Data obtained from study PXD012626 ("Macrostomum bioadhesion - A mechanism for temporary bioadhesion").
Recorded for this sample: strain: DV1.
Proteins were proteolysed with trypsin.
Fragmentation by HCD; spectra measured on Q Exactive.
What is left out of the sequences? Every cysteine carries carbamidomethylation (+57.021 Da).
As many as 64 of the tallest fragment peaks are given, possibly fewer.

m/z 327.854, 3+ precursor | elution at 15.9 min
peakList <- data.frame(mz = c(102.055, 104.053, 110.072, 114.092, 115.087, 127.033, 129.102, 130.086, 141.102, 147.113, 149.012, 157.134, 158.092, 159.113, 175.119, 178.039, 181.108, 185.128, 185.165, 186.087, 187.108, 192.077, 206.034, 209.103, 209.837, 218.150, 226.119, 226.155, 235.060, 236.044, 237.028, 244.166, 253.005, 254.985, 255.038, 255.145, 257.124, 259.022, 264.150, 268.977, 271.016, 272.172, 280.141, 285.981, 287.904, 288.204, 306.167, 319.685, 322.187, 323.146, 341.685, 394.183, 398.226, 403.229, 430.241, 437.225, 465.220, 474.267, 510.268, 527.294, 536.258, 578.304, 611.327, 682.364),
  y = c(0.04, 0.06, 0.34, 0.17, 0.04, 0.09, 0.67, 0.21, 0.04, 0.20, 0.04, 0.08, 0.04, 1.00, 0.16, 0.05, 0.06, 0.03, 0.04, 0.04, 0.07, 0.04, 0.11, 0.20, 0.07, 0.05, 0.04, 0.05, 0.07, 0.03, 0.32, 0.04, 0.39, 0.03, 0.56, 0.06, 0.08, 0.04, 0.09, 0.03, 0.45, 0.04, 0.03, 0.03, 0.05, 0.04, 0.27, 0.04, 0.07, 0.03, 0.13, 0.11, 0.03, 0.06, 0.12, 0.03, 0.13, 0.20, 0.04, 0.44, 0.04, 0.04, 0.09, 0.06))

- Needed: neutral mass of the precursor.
  980.540 Da, obtained as 3 × (m/z − 1.00728).

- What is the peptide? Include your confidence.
  SVIAHANAAK [98%]

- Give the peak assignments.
  147.113 = y1; 218.150 = y2; 403.229 = y4; 474.267 = y5; 611.327 = y6; 306.167 = y6^2; 682.364 = y7; 341.685 = y7^2; 398.226 = y8^2; 187.108 = b2; 129.102 = y1-H2O; 130.086 = y1-NH3; 159.113 = a2; 257.124 = internal ANA; 280.141 = internal AHA; 322.187 = internal IAH; 323.146 = internal HAN; 394.183 = internal AHAN; 110.072 = imm H